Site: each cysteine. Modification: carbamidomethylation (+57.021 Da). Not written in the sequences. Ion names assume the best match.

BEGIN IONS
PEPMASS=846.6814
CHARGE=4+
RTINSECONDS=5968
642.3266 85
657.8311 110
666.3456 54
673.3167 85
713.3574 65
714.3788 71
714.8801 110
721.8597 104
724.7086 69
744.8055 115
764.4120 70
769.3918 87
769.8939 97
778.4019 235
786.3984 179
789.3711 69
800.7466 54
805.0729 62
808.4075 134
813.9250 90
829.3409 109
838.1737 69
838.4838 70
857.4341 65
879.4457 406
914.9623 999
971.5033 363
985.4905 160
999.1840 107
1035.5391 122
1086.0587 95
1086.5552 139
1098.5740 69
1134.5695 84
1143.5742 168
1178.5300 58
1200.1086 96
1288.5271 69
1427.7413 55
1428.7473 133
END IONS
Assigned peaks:
b12(2+): 657.8311
b6: 673.3167
b13(2+): 721.8597
b14-H2O(2+): 769.3918
b14-NH3(2+): 769.8939
b14(2+): 778.4019
b7: 786.3984
y15(2+): 808.4075
b15(2+): 813.9250
b8: 857.4341
y17(2+): 879.4457
y18(2+): 914.9623
y19(2+): 971.5033
b9: 985.4905
y20(2+): 1035.5391
y21(2+): 1086.0587
y21(2+) isotope: 1086.5552
b10: 1098.5740
y22-H2O(2+): 1134.5695
y22(2+): 1143.5742
y23(2+): 1200.1086
Possible sequences: {"KESNDVIAQLDTQIAAANAVLDEAKAKADSHF": "90%"}
Modified residues: none; Molecular formula: C145H235N41O52; Theoretical neutral mass: 3382.7005 Da; Matched intensity: 72%; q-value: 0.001; Taxon: Chlamydomonas reinhardtii

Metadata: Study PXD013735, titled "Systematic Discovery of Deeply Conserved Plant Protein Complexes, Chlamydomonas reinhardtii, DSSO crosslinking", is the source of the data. The sample under study is from Chlamydomonas reinhardtii. Protease for the digest: chymotrypsin. Instrument: Orbitrap Fusion Lumos (fragmentation by CID).